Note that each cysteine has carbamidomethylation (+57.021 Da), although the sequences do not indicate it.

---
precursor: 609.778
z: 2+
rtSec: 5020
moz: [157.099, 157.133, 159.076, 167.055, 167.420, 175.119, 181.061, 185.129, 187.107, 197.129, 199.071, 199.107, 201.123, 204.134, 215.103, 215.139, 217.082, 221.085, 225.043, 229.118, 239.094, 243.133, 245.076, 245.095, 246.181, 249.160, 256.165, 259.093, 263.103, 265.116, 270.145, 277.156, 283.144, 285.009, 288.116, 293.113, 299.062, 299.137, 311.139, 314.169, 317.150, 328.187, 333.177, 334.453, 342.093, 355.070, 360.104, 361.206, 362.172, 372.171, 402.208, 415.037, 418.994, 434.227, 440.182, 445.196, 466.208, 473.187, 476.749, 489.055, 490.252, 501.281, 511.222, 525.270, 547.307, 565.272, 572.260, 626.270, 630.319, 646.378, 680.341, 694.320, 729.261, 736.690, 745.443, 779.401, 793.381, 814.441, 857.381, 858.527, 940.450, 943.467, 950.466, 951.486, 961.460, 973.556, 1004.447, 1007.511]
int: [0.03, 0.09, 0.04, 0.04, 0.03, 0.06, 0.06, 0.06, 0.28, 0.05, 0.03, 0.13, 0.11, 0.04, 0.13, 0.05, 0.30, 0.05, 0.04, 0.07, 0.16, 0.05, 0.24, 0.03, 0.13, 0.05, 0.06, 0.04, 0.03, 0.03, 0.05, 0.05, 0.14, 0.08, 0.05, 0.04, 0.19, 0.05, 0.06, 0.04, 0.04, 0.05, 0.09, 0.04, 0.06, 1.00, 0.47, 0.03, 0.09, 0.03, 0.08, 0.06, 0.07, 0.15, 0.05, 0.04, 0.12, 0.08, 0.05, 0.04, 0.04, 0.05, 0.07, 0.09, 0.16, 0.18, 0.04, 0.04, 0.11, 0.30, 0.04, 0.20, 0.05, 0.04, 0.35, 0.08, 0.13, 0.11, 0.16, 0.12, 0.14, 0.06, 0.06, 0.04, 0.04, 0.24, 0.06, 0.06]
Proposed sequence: DVFYEVGSM(+15.99)R (99%)
Elemental formula: C53H79N13O18S
Monoisotopic mass: 1217.5387 Da
Matched intensity: 22%
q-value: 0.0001
Protein: Fructose-1,6-bisphosphatase/inositol-1-monophosphatase (suhB, O67791)
Location: 176-185
Precursor neutral mass: 1217.541 Da
Matched peaks: 175.119 y1; 466.208 y4; 565.272 y5; 283.144 y5++; 694.320 y6; 857.381 y7; 1004.447 y8; 215.103 b2; 362.172 b3; 402.208 y4-CH4SO; 501.281 y5-CH4SO; 630.319 y6-CH4SO; 793.381 y7-CH4SO; 940.450 y8-CH4SO; 187.107 a2
Likely co-fragmented peptide: DEDIVVITGEK (2+), giving 245.076 b2; 333.177 y3; 360.104 b3; 434.227 y4; 473.187 b4; 547.307 y5; 572.260 b5; 646.378 y6; 745.443 y7; 858.527 y8; 973.556 y9

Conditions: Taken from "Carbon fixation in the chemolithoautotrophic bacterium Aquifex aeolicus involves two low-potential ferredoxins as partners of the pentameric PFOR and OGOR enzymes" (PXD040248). Sample origin: Aquifex aeolicus. Sample conditions: strain: VF5; material: cells; medium: SME mineral medium with thiosulfate under H2/CO2; time: late exponential phase; extract: total protein extract (5% SDS), S-Trap digestion. enzyme=trypsin. Acquisition: HCD on Q Exactive.